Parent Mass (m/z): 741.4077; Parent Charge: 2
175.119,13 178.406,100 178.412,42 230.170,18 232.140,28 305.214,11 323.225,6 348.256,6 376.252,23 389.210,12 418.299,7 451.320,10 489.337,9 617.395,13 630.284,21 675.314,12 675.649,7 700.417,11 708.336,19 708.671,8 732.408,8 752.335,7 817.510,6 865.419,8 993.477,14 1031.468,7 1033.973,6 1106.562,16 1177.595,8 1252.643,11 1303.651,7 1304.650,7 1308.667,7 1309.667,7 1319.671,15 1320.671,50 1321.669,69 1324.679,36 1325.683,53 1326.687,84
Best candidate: (tmtpro)-AIQLSMQGSSR - 99%
PTMs: a TMTpro tag on the N-terminus | Theoretical neutral mass: 1480.7993 Da | Mass error: +1.1 ppm | Share of listed intensity explained: 17% | Cleavages seen: 6 of 10 | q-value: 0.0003 | Neutral mass: 1480.801 Da | Stretches of unproven order: M6-S10
Annotation:
- y1, 175.119
- whole tag, 305.214
- a1, 348.256
- b1, 376.252
- b2, 489.337
- b3, 617.395
- prec-H2O++, 732.408
- y7, 752.335
- b5, 817.510
- y8, 865.419
- y9, 993.477
- y10, 1106.562

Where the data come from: Biological source: Homo sapiens. Recorded for this sample: strain: HCT116; material: cell lysate; extract: soluble fraction after 48-58 °C heat gradient; multiplexed treatments: water control, O-acetyl-ADP-ribose, ADP-ribose, nicotinamide, NAD, AMP (1 mM each). Digestion of the proteins employed trypsin. Data were collected with HCD fragmentation on Orbitrap Fusion Lumos.